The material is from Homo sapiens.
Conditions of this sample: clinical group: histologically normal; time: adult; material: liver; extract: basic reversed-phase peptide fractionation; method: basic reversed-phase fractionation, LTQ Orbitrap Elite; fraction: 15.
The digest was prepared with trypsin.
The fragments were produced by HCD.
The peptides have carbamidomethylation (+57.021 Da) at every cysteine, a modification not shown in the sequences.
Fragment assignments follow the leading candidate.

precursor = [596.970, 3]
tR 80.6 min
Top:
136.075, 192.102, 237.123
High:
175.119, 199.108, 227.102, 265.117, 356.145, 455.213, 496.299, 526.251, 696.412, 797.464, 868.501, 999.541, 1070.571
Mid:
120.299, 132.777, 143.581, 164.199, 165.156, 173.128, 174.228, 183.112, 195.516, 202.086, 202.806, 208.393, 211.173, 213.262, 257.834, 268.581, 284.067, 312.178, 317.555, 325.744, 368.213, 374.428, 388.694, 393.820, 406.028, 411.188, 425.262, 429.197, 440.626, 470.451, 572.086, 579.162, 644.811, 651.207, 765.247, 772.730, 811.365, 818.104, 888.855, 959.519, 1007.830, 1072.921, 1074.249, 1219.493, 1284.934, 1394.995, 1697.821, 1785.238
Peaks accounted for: 175.119 is y1, 312.178 is y2, 425.262 is y3, 496.299 is y4, 696.412 is y6, 797.464 is y7, 868.501 is y8, 999.541 is y9, 1070.571 is y10, 265.117 is b2, 237.123 is a2, 199.108 is internal-TP, 227.102 is internal-PE, 356.145 is internal-PEQ[+0.9840], 429.197 is internal-EQ[+0.9840]VA, 455.213 is internal-PEQ[+0.9840]V, 526.251 is internal-PEQ[+0.9840]VA, 136.075 is immonium Y
Assignment: YTPEQ[+0.9840]VAMATVTALHR - 98%
PTMs: deamidation on Q5
Matched intensity: 59%
Backbone bonds with an ion: 10 of 15
Protein: Fructose-bisphosphate aldolase B (ALDOB, P05062)